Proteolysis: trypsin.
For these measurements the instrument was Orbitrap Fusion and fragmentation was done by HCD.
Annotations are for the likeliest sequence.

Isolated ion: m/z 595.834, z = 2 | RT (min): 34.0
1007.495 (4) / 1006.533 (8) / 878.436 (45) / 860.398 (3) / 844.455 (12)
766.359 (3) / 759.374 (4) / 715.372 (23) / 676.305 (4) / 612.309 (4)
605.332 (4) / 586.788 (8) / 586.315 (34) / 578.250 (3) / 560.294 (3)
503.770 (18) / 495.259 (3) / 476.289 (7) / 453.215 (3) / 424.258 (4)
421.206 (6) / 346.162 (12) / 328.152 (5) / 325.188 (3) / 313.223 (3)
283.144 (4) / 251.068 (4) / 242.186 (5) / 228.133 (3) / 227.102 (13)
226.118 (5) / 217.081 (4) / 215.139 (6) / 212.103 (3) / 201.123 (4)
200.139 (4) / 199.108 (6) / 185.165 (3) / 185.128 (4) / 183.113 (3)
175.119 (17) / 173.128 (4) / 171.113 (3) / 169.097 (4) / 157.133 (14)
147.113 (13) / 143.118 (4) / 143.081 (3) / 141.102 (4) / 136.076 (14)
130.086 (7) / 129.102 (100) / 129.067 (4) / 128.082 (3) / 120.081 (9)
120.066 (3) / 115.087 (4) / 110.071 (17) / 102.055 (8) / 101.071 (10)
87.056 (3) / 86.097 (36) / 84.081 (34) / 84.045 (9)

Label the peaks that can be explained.
y7 878.436
immonium L/I 86.097
immonium K-NH3 84.081
y6 715.372
y8++ 503.770
y1 175.119
immonium Y 136.076
a2 157.133
immonium E-H2O 84.045
y8 1006.533
immonium E 102.055
b4 476.289
int(KYE) 421.206
int(EPT) 328.152
b2 185.128
b5 605.332
y8-NH3++ 495.259
b3 313.223
immonium N 87.056

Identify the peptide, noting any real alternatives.
ALKYEPTNVR (fairly high)